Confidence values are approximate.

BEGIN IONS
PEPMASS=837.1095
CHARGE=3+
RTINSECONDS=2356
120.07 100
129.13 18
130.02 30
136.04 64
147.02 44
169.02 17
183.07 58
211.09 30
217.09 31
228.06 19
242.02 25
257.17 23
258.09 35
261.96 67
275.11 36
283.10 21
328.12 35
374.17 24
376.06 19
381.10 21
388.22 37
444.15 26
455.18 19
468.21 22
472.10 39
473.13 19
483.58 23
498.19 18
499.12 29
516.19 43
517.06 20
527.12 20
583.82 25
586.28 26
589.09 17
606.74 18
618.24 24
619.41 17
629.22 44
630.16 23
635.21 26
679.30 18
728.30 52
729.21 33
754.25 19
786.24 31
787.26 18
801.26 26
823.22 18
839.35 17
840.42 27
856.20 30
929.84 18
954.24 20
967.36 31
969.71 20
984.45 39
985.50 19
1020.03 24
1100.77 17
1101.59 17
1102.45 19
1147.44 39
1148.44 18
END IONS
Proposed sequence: FNPIYPDPASLFYQQVLQLQK
Match probability: 0.99
Calculated monoisotopic mass: 2508.3053 Da
Share of listed intensity explained: 47%
Backbone bonds with an ion: 12 of 20
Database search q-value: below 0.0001
Measured neutral mass: 2508.307 Da
Peak identities: F immonium 120.07; b2 261.96; Y immonium 136.04; y6 728.30; y1 147.02; y5 629.22; y4 516.19; b4 472.10; y9 1147.44; y8 984.45; y3 388.22; y2 275.11; y4-NH3 499.12; a4 444.15; b5 635.21; b5-NH3 618.24; y5 iso1 630.16; y4 iso1 517.06; y8 iso1 985.50; b10 1102.45; b13-H2O++ 754.25; y4-H2O 498.19; y9 iso1 1148.44; y7-NH3 839.35

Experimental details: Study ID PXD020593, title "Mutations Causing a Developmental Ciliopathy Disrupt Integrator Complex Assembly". The study covers Drosophila melanogaster and Homo sapiens. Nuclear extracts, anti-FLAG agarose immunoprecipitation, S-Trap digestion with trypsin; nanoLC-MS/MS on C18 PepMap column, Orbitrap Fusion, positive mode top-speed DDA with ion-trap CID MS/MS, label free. Sample conditions: strain: S2. Proteolysis was carried out with trypsin. Spectra from Orbitrap Fusion. MS2 resolution: low (0.5 m/z tolerance).